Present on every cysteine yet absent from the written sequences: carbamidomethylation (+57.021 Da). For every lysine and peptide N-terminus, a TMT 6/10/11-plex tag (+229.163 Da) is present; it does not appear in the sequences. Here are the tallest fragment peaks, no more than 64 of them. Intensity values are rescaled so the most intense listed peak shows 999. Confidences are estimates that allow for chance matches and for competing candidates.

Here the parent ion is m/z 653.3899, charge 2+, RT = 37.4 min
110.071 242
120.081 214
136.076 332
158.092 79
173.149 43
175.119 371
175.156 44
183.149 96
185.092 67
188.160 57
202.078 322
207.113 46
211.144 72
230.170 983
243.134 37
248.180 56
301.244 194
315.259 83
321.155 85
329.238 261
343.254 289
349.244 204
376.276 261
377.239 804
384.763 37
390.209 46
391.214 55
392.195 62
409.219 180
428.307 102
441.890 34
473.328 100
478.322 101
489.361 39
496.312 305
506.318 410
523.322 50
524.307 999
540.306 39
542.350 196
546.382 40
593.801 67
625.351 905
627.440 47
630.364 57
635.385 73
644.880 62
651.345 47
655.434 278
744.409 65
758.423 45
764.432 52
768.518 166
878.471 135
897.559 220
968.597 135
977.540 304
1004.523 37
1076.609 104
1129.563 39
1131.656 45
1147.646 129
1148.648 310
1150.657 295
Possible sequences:
  VVNLIEAYR | 0.99
Elemental formula: C57[13C]4H101N14[15N]O16 | Calculated monoisotopic mass: 1304.7655 Da | Mass error: -0.2 ppm | Backbone bonds with an ion: 8 of 8 | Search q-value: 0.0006
Annotation: 175.119: y1; 409.219: y3; 651.345: y5; 764.432: y6; 878.471: y7; 977.540: y8; 329.238: b1; 428.307: b2; 542.350: b3; 655.434: b4; 768.518: b5; 897.559: b6; 968.597: b7; 1131.656: b8; 158.092: y1-NH3; 321.155: y2-NH3; 392.195: y3-NH3; 301.244: a1; 627.440: a4; 644.880: precursor-NH3 2+; 136.076: imm(Y); 230.170: cleaved tag

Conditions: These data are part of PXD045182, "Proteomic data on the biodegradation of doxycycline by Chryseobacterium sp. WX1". The sample was obtained from Chryseobacterium sp. P567. Digestion: trypsin. Instrument and fragmentation method: Orbitrap Exploris 480, HCD.